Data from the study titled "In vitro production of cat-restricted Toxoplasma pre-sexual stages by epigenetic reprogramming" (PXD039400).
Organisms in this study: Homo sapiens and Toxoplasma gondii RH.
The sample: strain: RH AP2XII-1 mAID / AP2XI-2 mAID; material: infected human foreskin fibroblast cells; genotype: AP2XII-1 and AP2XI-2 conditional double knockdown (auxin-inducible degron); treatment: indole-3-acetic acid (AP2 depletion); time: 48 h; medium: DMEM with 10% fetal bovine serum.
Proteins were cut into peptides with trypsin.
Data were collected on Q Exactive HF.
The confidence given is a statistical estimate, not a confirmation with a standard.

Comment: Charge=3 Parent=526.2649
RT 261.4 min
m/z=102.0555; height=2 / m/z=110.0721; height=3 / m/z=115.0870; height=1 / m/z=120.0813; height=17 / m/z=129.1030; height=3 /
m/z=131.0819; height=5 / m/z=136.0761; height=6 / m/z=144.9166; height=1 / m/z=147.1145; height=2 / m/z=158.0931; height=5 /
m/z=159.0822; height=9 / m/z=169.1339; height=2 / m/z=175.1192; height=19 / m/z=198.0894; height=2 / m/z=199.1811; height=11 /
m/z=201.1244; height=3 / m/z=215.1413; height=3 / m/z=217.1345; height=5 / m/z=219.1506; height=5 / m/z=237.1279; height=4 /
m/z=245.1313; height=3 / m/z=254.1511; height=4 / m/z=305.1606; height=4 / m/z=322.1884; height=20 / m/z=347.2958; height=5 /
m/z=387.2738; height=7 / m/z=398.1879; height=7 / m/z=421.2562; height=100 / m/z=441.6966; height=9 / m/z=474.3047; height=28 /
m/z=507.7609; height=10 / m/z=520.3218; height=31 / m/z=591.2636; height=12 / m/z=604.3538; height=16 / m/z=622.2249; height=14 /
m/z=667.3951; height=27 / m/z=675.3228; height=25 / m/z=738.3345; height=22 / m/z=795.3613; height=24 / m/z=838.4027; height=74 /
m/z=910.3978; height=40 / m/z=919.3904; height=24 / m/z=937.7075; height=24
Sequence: LLPFQDGDFVVFR, carrying an aluminium ion in place of three protons (+23.958 Da) at an undetermined site, highly likely, 90%
Ions assigned:
175.1192  y1
322.1884  y2
421.2562  y3
520.3218  y4
667.3951  y5
738.3345  b6
795.3613  b7
910.3978  b8
158.0931  y1-17
305.1606  y2-17
199.1811  a2
120.0813  Imm-F